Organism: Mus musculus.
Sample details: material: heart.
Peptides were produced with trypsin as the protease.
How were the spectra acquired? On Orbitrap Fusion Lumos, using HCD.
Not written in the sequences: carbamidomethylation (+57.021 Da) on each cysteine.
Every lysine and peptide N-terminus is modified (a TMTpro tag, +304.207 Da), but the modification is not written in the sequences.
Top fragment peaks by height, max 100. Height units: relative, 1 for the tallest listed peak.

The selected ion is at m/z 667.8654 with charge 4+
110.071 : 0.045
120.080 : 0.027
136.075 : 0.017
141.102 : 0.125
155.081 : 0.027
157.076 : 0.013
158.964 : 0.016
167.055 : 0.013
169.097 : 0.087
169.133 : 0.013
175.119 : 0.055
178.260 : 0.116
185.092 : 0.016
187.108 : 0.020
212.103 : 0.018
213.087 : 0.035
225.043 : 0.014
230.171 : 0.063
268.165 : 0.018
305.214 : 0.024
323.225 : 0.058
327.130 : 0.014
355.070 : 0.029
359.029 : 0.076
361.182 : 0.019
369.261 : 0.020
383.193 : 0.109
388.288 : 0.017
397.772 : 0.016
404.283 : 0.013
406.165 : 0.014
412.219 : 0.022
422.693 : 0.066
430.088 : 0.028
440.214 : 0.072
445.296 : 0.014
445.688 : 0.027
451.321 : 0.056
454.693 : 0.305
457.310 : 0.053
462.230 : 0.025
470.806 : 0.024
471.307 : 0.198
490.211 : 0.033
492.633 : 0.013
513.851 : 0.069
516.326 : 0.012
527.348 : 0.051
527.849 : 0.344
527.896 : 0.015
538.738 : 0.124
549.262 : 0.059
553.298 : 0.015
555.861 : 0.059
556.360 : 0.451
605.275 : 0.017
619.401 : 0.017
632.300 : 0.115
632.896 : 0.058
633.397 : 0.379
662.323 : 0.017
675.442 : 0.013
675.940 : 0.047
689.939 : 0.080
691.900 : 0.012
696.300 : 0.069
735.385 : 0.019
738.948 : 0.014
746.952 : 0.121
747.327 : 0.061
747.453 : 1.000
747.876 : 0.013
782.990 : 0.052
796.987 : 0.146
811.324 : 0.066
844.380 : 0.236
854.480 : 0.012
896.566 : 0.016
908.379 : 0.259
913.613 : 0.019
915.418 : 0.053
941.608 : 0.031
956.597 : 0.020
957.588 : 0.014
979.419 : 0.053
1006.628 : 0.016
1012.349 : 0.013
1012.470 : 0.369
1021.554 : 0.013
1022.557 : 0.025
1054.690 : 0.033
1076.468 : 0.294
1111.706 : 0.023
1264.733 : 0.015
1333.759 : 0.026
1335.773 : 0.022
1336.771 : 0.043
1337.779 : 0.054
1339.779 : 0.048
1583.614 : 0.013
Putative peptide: KGFIGPGIDVPAPDM[Oxidation]STGER
Confidence: 0.99
Alternative assignments: none found
Modified residues: oxidation on M15
Molecular formula: C105[13C]14H192N26[15N]4O36S
Calculated mass: 2667.4187 Da
Explained intensity: 76%
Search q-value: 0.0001
Source protein: Glutamate dehydrogenase 1, mitochondrial (Glud1, P26443)
Species: Mus musculus
Measured neutral mass: 2667.432 Da
Residues the ladder does not order: P6-G7, G18-E19
Matched peaks:
immonium F	120.080
PA-CO internal	141.102
GP internal	155.081
PA internal	169.097
y1	175.119
PD-CO internal	185.092
GPG internal	212.103
PD internal	213.087
IGP internal	268.165
intact tag	305.214
y3	361.182
b1^2	369.261
PGID internal	383.193
b2^2	397.772
y7^2	406.165
y8-CH4SO^2	422.693
y8-H2O^2	445.688
y8^2	454.693
y4	462.230
b3^2	471.307
y9^2	490.211
b4^2	527.849
y10^2	538.738
y5	549.262
b5^2	556.360
y6-CH4SO	632.300
b7^2	633.397
b8^2	689.939
y6	696.300
y7-CH4SO	747.327
b9^2	747.453
b10^2	796.987
y7	811.324
y8-CH4SO	844.380
y8	908.379
a3	913.613
y9-CH4SO	915.418
b3	941.608
y9	979.419
y10-CH4SO	1012.470
b4	1054.690
y10	1076.468
b5	1111.706